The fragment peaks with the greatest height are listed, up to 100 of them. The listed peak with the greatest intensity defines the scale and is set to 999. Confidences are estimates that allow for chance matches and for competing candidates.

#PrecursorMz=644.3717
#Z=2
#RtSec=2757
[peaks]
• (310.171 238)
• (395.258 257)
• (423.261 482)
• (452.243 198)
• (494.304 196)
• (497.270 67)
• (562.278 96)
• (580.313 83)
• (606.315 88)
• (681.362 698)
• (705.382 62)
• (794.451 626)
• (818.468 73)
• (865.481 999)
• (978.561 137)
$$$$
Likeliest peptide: (pyro)-QVVIAITQTFGK 99%
Calculated mass: 1286.7234 Da; Precursor error: +4.2 ppm; Explained intensity: 87%; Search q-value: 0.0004; Residues the ladder does not order: Q1-V3, T9-K12
Fragment ions: 310.171 = b3, 423.261 = b4, 452.243 = y4, 494.304 = b5, 580.313 = y5, 681.362 = y6, 794.451 = y7, 818.468 = b8-H2O, 865.481 = y8, 978.561 = y9

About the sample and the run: Derived from Arabidopsis thaliana. Proteins were proteolysed with trypsin. Instrument = Q Exactive.